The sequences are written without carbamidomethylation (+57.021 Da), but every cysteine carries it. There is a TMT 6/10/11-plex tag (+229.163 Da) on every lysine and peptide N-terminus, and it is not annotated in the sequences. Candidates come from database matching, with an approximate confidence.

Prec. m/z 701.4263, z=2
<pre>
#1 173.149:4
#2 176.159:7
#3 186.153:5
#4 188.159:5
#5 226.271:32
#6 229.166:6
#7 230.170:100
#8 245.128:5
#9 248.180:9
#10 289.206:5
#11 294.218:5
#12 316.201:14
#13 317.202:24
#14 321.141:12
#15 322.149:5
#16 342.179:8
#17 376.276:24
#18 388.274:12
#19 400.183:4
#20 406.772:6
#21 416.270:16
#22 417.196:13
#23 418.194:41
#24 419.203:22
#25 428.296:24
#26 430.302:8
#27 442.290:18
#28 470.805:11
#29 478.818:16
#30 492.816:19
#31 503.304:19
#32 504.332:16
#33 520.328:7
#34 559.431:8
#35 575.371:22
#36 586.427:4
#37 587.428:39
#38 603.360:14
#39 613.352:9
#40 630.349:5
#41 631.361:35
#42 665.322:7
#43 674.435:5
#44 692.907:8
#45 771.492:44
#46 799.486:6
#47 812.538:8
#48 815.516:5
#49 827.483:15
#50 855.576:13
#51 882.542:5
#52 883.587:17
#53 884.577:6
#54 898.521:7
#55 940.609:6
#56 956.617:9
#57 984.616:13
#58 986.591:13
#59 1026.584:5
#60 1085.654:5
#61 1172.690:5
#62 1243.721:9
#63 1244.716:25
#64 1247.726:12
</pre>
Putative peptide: SVSQPVAQK (confidence 99%)
Mods: only the fixed ones; Molecular formula: C56[13C]8H110N14[15N]2O18; Monoisotopic mass: 1400.8393 Da; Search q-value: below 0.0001; Protein: Probable JmjC domain-containing histone demethylation protein 2C (JMJD1C, Q15652); Protein's organism: Homo sapiens; Measured neutral mass: 1400.838 Da; Order not shown by the fragments: none
Assigned peaks: 376.276 is y1, 504.332 is y2, 575.371 is y3, 674.435 is y4, 771.492 is y5, 986.591 is y7, 1085.654 is y8, 317.202 is b1, 416.270 is b2, 503.304 is b3, 631.361 is b4, 827.483 is b6, 898.521 is b7, 1026.584 is b8, 613.352 is b4-H2O, 289.206 is a1, 388.274 is a2, 799.486 is a6, 692.907 is prec-NH3^2+, 230.170 is tag ion

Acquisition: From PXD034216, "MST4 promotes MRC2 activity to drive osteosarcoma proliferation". The sample is from Homo sapiens. Sample conditions: strain: SaOS-2; material: osteosarcoma cells; tmt mix: MST4 overexpression and empty vector control, three replicates each. Proteins were proteolysed with trypsin. Fragmentation by HCD; spectra measured on Orbitrap Fusion.